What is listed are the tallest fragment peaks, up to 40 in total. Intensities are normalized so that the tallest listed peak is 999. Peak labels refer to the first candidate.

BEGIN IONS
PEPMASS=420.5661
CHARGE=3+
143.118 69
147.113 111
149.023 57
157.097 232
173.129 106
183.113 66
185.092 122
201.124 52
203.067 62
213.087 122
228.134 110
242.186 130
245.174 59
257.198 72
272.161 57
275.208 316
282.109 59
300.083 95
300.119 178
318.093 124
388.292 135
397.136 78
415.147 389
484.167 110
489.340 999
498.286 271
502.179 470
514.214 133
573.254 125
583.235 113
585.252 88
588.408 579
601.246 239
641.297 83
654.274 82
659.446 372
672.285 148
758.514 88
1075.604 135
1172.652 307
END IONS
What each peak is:
- 147.113: y1 +K
- 275.208: y2 +K
- 388.292: y3 +L
- 489.340: y4 +T
- 245.174: y4^2+
- 588.408: y5 +V
- 659.446: y6 +A
- 758.514: y7 +V
- 1075.604: y10 +DSD
- 1172.652: y11 +P
- 185.092: b2 +SP
- 300.119: b3 +D
- 502.179: b5 +SD
- 601.246: b6 +V
- 672.285: b7 +A
- 257.198: y2-H2O
- 282.109: b3-H2O
- 484.167: b5-H2O
- 583.235: b6-H2O
- 654.274: b7-H2O
- 157.097: a2
- 573.254: a6
- 173.129: internal VT-CO
- 183.113: internal VT-H2O
- 201.124: internal VT
- 203.067: internal DS
- 213.087: internal PD
- 242.186: internal LK
- 272.161: internal AVT
- 300.083: internal DSD-H2O
- 318.093: internal DSD
- 415.147: internal PDSD
- 514.214: internal PDSDV
- 585.252: internal PDSDVA
Interpretation: SPDSDVAVTLKK
Estimated confidence: 0.99
Modifications: none
Molecular formula: C54H94N14O20
Theoretical neutral mass: 1258.6769 Da
Explained intensity: 91%
Cleavages seen: 10 of 11
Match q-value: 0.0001
Neutral mass: 1258.676 Da

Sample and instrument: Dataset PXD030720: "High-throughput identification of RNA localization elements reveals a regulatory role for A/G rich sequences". Material from Mus musculus was analysed. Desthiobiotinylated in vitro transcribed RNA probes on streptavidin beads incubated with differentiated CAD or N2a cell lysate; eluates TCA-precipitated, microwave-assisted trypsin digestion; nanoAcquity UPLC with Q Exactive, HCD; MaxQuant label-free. Cleaved with trypsin. Instrument | Q Exactive HF. Fragment peaks have been charge-reduced to 1+ wherever their charge could be determined.